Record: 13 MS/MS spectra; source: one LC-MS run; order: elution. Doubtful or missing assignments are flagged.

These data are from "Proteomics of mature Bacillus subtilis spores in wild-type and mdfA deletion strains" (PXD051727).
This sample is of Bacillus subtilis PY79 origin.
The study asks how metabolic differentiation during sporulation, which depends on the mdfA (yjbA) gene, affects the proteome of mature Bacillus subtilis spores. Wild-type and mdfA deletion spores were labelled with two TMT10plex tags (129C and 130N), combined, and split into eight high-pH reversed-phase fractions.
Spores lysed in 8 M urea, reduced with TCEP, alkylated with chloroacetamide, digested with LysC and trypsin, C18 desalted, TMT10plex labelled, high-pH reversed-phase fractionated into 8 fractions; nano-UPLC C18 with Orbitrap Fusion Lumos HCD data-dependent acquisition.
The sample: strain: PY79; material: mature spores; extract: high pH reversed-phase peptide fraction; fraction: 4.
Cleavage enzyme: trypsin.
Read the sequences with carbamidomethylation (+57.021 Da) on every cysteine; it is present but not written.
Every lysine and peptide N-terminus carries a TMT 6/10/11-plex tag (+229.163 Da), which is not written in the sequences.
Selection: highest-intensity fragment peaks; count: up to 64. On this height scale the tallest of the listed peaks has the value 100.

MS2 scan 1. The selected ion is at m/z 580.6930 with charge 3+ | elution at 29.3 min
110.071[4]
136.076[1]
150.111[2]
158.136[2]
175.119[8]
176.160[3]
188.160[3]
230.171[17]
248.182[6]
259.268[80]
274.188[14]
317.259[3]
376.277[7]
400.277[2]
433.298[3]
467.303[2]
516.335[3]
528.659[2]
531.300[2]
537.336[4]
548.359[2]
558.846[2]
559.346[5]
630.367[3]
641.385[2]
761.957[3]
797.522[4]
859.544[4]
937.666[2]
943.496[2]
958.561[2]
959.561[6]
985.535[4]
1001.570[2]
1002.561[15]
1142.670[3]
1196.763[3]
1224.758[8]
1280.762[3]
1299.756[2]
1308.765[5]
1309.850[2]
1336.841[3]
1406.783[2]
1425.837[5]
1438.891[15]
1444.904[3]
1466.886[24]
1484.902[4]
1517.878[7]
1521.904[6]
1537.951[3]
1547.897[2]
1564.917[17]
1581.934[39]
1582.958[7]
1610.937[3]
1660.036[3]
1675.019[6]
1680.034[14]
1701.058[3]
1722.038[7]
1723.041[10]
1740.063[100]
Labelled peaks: {"y(1)": 175.12, "y(2)": 274.19, "b(3)(2+)": 548.36, "b(4)": 1224.76, "b(6)": 1466.89, "a(4)": 1196.76, "a(6)": 1438.89, "prec": 1740.06, "intact tag": 230.17}
Putative IDs:
* KKEEIEVR, carrying a sodium ion in place of a proton (+21.982 Da) at an undetermined site: low, 40%
* something unlisted: low, 60%

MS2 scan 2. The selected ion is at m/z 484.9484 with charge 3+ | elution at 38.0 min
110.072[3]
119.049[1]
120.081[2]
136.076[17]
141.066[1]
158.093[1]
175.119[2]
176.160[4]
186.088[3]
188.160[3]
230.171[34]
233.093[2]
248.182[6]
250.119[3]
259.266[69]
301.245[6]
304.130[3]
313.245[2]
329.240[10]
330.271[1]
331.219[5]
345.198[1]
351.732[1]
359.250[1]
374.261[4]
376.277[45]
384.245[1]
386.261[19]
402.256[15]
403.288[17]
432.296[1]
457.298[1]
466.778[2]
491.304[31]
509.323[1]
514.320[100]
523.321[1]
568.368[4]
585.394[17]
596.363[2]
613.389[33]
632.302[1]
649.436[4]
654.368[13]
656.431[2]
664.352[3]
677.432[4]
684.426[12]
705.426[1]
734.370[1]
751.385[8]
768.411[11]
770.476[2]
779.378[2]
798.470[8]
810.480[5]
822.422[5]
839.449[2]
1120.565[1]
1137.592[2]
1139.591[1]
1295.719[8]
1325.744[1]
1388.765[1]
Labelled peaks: {"y(1)": 376.28, "y(2)": 491.30, "y(3)": 654.37, "y(4)": 768.41, "y(5)": 839.45, "b(1)": 329.24, "b(2)": 386.26, "b(3)": 514.32, "b(4)": 613.39, "b(5)": 684.43, "b(6)": 798.47, "y(1)-NH3": 359.25, "y(4)-NH3": 751.39, "y(5)-NH3": 822.42, "b(4)-NH3": 596.36, "a(1)": 301.25, "a(4)": 585.39, "a(5)": 656.43, "a(6)": 770.48, "int. GQ-CO": 158.09, "int. GQ": 186.09, "immonium Y": 136.08, "intact tag": 230.17}
Putative IDs:
* VGQVANYDK selected as M+1: high, 99%
Monoisotopic mass: 1450.8186 Da
Protein: DNA-directed RNA polymerase subunit alpha (rpoA, P20429)

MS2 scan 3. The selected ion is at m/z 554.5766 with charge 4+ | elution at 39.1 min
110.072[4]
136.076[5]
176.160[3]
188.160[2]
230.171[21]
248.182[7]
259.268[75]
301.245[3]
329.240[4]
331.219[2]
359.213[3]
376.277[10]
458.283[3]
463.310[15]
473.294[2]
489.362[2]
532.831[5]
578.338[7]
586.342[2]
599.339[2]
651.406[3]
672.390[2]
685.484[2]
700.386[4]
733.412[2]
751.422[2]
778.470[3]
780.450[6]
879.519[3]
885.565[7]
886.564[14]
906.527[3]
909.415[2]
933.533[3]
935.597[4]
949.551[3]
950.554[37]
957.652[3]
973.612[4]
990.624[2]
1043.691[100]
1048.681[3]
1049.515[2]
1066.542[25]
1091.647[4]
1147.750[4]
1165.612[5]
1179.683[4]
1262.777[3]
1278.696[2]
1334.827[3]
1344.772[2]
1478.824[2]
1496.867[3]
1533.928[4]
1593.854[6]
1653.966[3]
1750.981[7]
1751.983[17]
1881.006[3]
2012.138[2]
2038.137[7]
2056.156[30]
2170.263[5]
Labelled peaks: {"y(1)": 376.28, "y(2)": 463.31, "y(3)": 578.34, "y(4)": 935.60, "y(5)": 1048.68, "y(6)": 1147.75, "y(7)": 1262.78, "y(9)": 1496.87, "b(1)": 331.22, "b(4)(2+)": 359.21, "b(7)": 1066.54, "b(8)": 1165.61, "b(9)": 1278.70, "b(11)": 1750.98, "y(12)-NH3(2+)": 933.53, "b(3)-NH3": 599.34, "b(4)-NH3": 700.39, "b(7)-NH3": 1049.52, "immonium Y": 136.08, "intact tag": 230.17, "b(11)+i": 1751.98}
Putative IDs:
* TRETYADVIKN(+0.98)SK selected as M+2: fairly high, 90%
Monoisotopic mass: 2212.2672 Da
Protein: Phosphoglycerate kinase (pgk, P40924)

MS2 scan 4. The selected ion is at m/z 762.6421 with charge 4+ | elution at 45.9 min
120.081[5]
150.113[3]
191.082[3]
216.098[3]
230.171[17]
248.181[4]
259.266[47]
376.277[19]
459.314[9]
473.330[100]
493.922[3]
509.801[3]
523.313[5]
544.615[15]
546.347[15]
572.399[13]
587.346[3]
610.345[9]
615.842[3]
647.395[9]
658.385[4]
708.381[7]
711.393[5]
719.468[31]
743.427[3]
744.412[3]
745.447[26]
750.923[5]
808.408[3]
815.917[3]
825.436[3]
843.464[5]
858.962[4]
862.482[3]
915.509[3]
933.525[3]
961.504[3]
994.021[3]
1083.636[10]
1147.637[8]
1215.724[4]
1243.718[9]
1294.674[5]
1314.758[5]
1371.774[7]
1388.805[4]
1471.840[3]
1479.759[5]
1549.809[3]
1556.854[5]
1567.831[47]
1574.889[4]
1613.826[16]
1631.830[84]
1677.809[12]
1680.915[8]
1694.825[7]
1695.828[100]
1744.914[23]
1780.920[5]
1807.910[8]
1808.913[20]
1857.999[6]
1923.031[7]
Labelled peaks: {"y(1)": 376.28, "y(2)": 523.31, "y(3)": 610.35, "y(4)": 711.39, "y(5)": 825.44, "b(6)": 1294.67, "b(8)": 1479.76, "b(8)(3+)": 493.92, "b(10)": 1695.83, "b(11)": 1808.91, "b(12)(2+)": 961.50, "y(2)-CH4SO": 459.31, "y(3)-CH4SO": 546.35, "y(4)-CH4SO": 647.40, "y(5)-NH3": 808.41, "y(6)-CH4SO": 862.48, "y(7)-CH4SO": 933.53, "b(10)-H2O": 1677.81, "a(11)": 1780.92, "immonium F": 120.08, "intact tag": 230.17}
Putative IDs:
* MKFHEM(+31.99)GQTDLLEATNTSM(+15.99)K: medium, 65%
* M(+31.99)KFHEMGQTDLLEATNTSM(+15.99)K: very low, 25%
* something unlisted: very low, 10%
Protein: Calcium-transporting ATPase (yloB, O34431)

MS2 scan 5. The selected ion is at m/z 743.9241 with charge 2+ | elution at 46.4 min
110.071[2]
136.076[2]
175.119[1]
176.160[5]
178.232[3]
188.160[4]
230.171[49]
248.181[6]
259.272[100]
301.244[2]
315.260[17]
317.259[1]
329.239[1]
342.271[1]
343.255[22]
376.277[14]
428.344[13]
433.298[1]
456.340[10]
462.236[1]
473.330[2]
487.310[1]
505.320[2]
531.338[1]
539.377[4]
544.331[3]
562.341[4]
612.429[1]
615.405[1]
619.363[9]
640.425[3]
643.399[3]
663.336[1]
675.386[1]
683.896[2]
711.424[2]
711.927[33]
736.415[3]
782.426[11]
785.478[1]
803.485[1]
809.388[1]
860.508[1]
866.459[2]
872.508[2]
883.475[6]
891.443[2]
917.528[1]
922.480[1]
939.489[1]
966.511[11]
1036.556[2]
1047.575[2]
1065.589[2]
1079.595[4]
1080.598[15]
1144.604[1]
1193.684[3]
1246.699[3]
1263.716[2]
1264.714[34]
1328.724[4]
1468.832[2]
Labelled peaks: {"y(1)": 376.28, "y(2)": 505.32, "y(3)": 562.34, "y(4)": 619.36, "y(5)": 782.43, "y(6)": 883.48, "b(1)": 343.26, "b(2)": 456.34, "y(2)-H2O": 487.31, "y(3)-H2O": 544.33, "y(7)-CH4SO": 966.51, "y(8)-CH4SO": 1079.60, "b(3)-CH4SO": 539.38, "b(4)-CH4SO": 640.43, "b(5)-CH4SO": 803.49, "b(6)-CH4SO": 860.51, "b(7)-CH4SO": 917.53, "a(1)": 315.26, "a(2)": 428.34, "prec-CH4SO(2+)": 711.42, "immonium Y": 136.08, "intact tag": 230.17, "prec-CH4SO(2+)+i": 711.93, "y(8)-CH4SO+i": 1080.60}
Putative IDs:
* IIM(+15.99)TYGGEK selected as M+1: high, 99%
Monoisotopic mass: 1484.8314 Da
Protein: Sporulation protein YdcC (ydcC, P96619)

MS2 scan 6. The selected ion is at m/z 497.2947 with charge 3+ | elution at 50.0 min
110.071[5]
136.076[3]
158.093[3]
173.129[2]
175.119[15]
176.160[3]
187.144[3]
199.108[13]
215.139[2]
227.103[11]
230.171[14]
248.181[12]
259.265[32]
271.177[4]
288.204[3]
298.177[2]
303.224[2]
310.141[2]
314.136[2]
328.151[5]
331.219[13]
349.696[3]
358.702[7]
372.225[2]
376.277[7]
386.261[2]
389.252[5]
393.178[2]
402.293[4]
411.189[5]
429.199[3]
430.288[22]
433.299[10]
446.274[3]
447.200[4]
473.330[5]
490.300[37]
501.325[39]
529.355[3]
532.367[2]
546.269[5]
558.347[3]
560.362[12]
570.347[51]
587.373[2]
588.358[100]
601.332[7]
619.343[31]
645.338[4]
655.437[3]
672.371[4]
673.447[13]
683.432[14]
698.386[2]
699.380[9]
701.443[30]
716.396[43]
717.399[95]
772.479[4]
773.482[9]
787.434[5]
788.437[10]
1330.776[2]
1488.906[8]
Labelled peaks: {"y(1)": 175.12, "y(2)": 288.20, "y(3)": 389.25, "y(4)": 490.30, "y(5)": 619.34, "y(6)": 716.40, "y(6)(2+)": 358.70, "y(7)": 787.43, "b(1)": 331.22, "b(2)": 430.29, "b(3)": 501.33, "b(4)": 588.36, "b(5)": 701.44, "b(6)": 772.48, "y(1)-NH3": 158.09, "y(2)-NH3": 271.18, "y(3)-NH3": 372.23, "y(5)-H2O": 601.33, "y(6)-H2O": 698.39, "y(6)-H2O(2+)": 349.70, "b(4)-H2O": 570.35, "b(5)-H2O": 683.43, "a(1)": 303.22, "a(2)": 402.29, "a(3)": 473.33, "a(4)": 560.36, "a(5)": 673.45, "int. TI-CO": 187.14, "int. PE-CO": 199.11, "int. TI": 215.14, "int. PE": 227.10, "int. PET-H2O": 310.14, "int. PET": 328.15, "int. PETT": 429.20, "intact tag": 230.17, "y(6)+i": 717.40, "b(6)+i": 773.48, "y(7)+i": 788.44}
Putative IDs:
* TVASLAPETTIR selected as M+2: high, 99%
Monoisotopic mass: 1486.8558 Da
Protein: 4-hydroxy-tetrahydrodipicolinate synthase (dapA, Q04796)

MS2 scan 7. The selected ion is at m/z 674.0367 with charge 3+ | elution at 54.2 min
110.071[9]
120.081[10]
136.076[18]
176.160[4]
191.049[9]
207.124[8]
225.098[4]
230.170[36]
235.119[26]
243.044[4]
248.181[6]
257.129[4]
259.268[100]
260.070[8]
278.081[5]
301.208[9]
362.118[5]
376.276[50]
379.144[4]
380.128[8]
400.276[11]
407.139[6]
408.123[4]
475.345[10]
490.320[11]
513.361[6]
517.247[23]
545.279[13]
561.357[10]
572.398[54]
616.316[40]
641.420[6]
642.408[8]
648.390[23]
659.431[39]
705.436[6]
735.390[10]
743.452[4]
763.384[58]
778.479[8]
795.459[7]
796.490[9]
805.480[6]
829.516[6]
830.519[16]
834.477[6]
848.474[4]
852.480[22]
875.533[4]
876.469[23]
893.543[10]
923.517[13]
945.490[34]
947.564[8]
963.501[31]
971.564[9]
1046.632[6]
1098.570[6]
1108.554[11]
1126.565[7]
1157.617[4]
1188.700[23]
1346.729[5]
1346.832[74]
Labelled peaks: {"y(1)": 376.28, "y(2)": 475.35, "y(3)": 572.40, "y(4)": 659.43, "y(5)": 796.49, "y(6)": 893.54, "b(3)": 545.28, "b(4)": 616.32, "b(5)": 763.38, "b(6)": 876.47, "b(7)": 963.50, "b(8)": 1126.57, "y(4)-H2O": 641.42, "y(4)-NH3": 642.41, "y(5)-H2O": 778.48, "y(6)-H2O": 875.53, "b(7)-H2O": 945.49, "b(8)-H2O": 1108.55, "a(5)": 735.39, "a(6)": 848.47, "a(8)": 1098.57, "int. PH-CO": 207.12, "int. HS": 225.10, "int. PH": 235.12, "immonium H": 110.07, "immonium F": 120.08, "immonium Y": 136.08, "intact tag": 230.17}
Putative IDs:
* GEEAFISYPHSPVK selected as M+1: high, 99%
Monoisotopic mass: 2018.0879 Da
Protein: Acetate kinase (ackA, P37877)

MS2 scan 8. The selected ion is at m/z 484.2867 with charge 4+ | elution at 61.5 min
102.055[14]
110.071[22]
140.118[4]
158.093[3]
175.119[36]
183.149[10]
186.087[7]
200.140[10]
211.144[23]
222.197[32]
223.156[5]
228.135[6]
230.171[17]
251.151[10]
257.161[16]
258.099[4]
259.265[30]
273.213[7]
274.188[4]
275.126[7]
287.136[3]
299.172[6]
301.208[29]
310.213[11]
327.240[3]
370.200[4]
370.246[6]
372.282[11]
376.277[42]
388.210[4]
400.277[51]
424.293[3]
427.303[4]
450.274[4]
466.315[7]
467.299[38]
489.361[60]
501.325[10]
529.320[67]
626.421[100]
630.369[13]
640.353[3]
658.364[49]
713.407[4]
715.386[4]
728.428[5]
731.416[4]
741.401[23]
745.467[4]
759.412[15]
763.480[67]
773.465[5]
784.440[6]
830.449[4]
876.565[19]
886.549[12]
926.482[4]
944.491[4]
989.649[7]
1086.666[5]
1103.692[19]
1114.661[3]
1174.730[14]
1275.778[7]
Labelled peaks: {"y(1)": 376.28, "y(2)": 489.36, "y(3)": 626.42, "y(4)": 763.48, "y(5)": 876.57, "y(6)": 989.65, "y(7)": 1103.69, "y(8)": 1174.73, "y(9)": 1275.78, "b(1)": 301.21, "b(2)": 400.28, "b(3)": 529.32, "b(4)": 658.36, "b(5)": 759.41, "b(6)": 830.45, "b(7)": 944.49, "y(4)-H2O": 745.47, "y(7)-NH3": 1086.67, "b(4)-H2O": 640.35, "b(5)-H2O": 741.40, "b(7)-H2O": 926.48, "a(1)": 273.21, "a(2)": 372.28, "a(3)": 501.33, "a(4)": 630.37, "a(5)": 731.42, "int. AN-CO": 158.09, "int. AN": 186.09, "int. NI-CO": 200.14, "int. IH-CO": 223.16, "int. NI": 228.14, "int. IH": 251.15, "int. HH": 275.13, "int. TAN": 287.14, "int. ANI": 299.17, "int. IHH": 388.21, "immonium E": 102.06, "immonium H": 110.07, "intact tag": 230.17}
Putative IDs:
* AVEETANIIHHLK selected as M+1: high, 99%
Monoisotopic mass: 1932.1198 Da
Protein: Putative pyruvate, phosphate dikinase regulatory protein (yqfL, P54470)

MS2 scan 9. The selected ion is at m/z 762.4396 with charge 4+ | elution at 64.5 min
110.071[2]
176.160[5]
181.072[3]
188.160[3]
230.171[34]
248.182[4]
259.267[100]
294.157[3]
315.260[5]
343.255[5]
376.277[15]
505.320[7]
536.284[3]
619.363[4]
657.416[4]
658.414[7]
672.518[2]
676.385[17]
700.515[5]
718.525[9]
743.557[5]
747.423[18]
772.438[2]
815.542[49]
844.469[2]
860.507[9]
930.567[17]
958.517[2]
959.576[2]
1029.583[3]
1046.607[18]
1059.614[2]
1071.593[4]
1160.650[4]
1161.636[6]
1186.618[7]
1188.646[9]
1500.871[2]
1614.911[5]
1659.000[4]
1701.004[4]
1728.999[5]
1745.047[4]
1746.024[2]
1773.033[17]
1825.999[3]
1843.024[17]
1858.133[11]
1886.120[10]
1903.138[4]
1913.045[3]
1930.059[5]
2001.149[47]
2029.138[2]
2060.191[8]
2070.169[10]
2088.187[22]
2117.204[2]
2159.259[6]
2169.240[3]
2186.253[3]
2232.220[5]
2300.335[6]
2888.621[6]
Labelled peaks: {"y(1)": 376.28, "y(2)": 505.32, "y(3)": 619.36, "y(4)": 676.39, "y(5)": 747.42, "y(6)": 860.51, "y(7)": 959.58, "y(8)": 1046.61, "y(9)": 1161.64, "y(12)": 1746.02, "y(15)": 2117.20, "y(16)": 2232.22, "b(1)": 343.26, "b(2)": 700.52, "b(3)": 815.54, "b(4)": 930.57, "b(5)": 1059.61, "b(6)": 1188.65, "b(8)": 1659.00, "b(9)": 1773.03, "b(10)": 1886.12, "b(11)": 2001.15, "b(12)": 2088.19, "b(14)": 2300.34, "y(8)-NH3": 1029.58, "y(12)-NH3": 1729.00, "b(12)-H2O": 2070.17, "b(13)-H2O": 2169.24, "a(1)": 315.26, "a(2)": 672.52, "a(9)": 1745.05, "a(10)": 1858.13, "a(12)": 2060.19, "intact tag": 230.17}
Putative IDs:
* IKN(+0.98)DEELKNLN(+0.98)SVLAGNEK: fairly high, 95%
Monoisotopic mass: 3045.7369 Da
Error: -2.5 ppm
Protein: Arginase (rocF, P39138)

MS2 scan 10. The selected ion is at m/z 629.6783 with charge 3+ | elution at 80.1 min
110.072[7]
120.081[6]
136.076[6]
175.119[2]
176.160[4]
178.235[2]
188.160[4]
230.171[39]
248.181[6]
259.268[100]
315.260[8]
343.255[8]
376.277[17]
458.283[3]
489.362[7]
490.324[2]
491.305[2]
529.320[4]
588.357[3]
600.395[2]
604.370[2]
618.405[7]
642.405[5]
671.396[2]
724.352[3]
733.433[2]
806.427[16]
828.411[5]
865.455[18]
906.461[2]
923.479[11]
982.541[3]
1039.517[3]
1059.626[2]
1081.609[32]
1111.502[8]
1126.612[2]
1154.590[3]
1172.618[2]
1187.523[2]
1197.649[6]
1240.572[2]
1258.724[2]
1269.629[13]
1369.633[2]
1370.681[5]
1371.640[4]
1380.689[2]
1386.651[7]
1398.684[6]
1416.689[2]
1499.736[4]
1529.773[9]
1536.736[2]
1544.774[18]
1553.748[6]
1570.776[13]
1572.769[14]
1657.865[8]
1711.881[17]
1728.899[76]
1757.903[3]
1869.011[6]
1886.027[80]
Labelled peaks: {"y(1)": 376.28, "y(2)": 489.36, "y(3)": 618.41, "y(4)": 733.43, "y(7)": 1059.63, "y(11)": 1544.77, "b(1)": 343.26, "b(2)": 490.32, "b(3)": 604.37, "b(5)": 828.41, "b(9)": 1269.63, "b(10)": 1398.68, "y(3)-H2O": 600.40, "y(10)-NH3": 1380.69, "a(1)": 315.26, "a(10)": 1370.68, "immonium F": 120.08, "intact tag": 230.17}
Putative IDs:
* IFNSDVLNDELK + a sodium ion in place of a proton (+21.982 Da) (site open): fairly high, 90%
Protein: Uncharacterized protein YybI (yybI, P37495)

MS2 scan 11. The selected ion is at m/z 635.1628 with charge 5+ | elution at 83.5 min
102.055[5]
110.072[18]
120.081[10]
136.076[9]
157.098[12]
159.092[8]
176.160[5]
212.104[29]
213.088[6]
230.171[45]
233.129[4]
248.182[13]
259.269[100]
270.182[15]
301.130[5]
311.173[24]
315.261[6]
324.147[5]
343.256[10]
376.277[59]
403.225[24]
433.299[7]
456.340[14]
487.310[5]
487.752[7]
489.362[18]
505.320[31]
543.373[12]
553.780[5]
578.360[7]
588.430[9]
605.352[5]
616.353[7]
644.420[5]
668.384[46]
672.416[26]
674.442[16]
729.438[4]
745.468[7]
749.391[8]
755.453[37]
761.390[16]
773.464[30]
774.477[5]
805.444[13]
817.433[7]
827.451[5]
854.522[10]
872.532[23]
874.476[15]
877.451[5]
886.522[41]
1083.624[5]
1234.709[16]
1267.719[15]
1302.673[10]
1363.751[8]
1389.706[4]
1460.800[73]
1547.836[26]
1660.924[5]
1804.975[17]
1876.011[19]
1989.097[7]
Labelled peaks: {"y(1)": 376.28, "y(2)": 505.32, "y(4)": 749.39, "y(5)": 877.45, "y(6)": 1234.71, "y(7)": 1363.75, "y(8)": 1460.80, "y(9)": 1547.84, "y(10)": 1660.92, "y(11)(2+)": 874.48, "y(12)": 1804.98, "y(13)": 1876.01, "y(14)": 1989.10, "b(1)": 343.26, "b(2)": 456.34, "b(3)": 543.37, "b(4)": 672.42, "b(5)": 773.46, "b(6)": 872.53, "b(8)": 1083.62, "y(2)-H2O": 487.31, "y(3)-H2O": 616.35, "b(5)-H2O": 755.45, "b(6)-H2O": 854.52, "a(1)": 315.26, "a(4)": 644.42, "a(5)": 745.47, "int. PN": 212.10, "int. VPN": 311.17, "int. PEKQD": 827.45, "immonium E": 102.06, "intact tag": 230.17}
Putative IDs:
* LLSETVPNVIAGSISPEKQDEEK selected as M+1: high, 99%
Monoisotopic mass: 3169.7691 Da
Protein: Methionyl-tRNA formyltransferase (fmt, P94463)

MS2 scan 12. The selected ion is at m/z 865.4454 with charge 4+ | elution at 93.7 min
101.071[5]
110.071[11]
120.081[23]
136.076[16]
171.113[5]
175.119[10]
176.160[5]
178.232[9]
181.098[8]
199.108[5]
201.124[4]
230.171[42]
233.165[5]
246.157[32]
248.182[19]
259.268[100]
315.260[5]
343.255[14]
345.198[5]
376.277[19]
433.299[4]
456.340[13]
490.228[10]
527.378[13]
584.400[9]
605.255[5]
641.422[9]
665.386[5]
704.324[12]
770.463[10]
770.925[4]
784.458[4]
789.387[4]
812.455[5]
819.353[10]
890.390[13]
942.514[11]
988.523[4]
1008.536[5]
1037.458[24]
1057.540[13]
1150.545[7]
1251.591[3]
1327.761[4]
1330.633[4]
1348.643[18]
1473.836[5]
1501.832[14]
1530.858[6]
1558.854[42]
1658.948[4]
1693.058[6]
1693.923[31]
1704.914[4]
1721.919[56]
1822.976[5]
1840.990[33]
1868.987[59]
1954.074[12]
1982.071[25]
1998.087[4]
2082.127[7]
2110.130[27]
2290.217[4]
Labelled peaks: {"y(1)": 175.12, "y(2)": 246.16, "y(3)(2+)": 181.10, "y(4)": 490.23, "y(5)": 605.26, "y(6)": 704.32, "y(7)": 819.35, "y(8)": 890.39, "y(9)": 1037.46, "y(10)": 1150.55, "y(11)": 1251.59, "y(12)": 1348.64, "b(1)": 343.26, "b(2)": 456.34, "b(3)": 527.38, "b(4)": 584.40, "b(5)": 641.42, "b(6)": 770.46, "b(8)": 942.51, "b(9)": 1057.54, "b(11)": 1501.83, "b(12)": 1558.85, "b(13)": 1721.92, "b(14)": 1868.99, "b(15)": 1982.07, "b(16)": 2110.13, "y(12)-H2O": 1330.63, "b(12)-H2O(2+)": 770.93, "b(18)-H2O": 2290.22, "a(1)": 315.26, "a(11)": 1473.84, "a(12)": 1530.86, "a(13)": 1693.92, "a(14)": 1840.99, "a(15)": 1954.07, "a(16)": 2082.13, "int. PT-CO": 171.11, "int. PT": 199.11, "int. SKGY": 665.39, "immonium Q": 101.07, "immonium F": 120.08, "immonium Y": 136.08, "intact tag": 230.17}
Putative IDs:
* LLAGGEGDDSKGYFIQPTIFADVDEN(+0.98)AR selected as M+1: fairly high, 90%
Monoisotopic mass: 3456.7455 Da
Protein: 1-pyrroline-5-carboxylate dehydrogenase (rocA, P39634)

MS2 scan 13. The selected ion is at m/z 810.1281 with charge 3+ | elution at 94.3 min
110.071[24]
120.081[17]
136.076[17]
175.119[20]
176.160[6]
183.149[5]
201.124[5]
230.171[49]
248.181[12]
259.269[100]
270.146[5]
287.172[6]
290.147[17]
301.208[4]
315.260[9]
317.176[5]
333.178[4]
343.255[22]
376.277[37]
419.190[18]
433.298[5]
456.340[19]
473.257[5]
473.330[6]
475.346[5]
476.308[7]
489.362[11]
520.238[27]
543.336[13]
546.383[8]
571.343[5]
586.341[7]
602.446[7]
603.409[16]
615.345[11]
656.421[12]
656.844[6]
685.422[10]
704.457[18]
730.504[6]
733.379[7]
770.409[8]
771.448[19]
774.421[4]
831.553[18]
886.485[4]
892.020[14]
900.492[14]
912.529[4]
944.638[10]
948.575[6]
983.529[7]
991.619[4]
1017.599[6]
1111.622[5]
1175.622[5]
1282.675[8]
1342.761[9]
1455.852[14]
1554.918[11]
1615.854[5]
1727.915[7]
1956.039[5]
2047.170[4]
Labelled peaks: {"y(1)": 376.28, "y(2)": 489.36, "y(3)": 602.45, "y(4)": 730.50, "y(5)": 831.55, "y(6)": 944.64, "y(13)(2+)": 886.49, "b(1)": 301.21, "b(3)": 543.34, "b(4)": 656.42, "b(5)": 771.45, "b(6)": 900.49, "b(7)-CH4SO": 983.53, "b(10)-CH4SO": 1282.68, "immonium H": 110.07, "intact tag": 230.17}
Putative IDs:
* ALEIDEM(+15.99)LEGHLTQLLK selected as M+1: high, 99%
Monoisotopic mass: 2426.3496 Da
Protein: Probable cytosol aminopeptidase (pepA, O32106)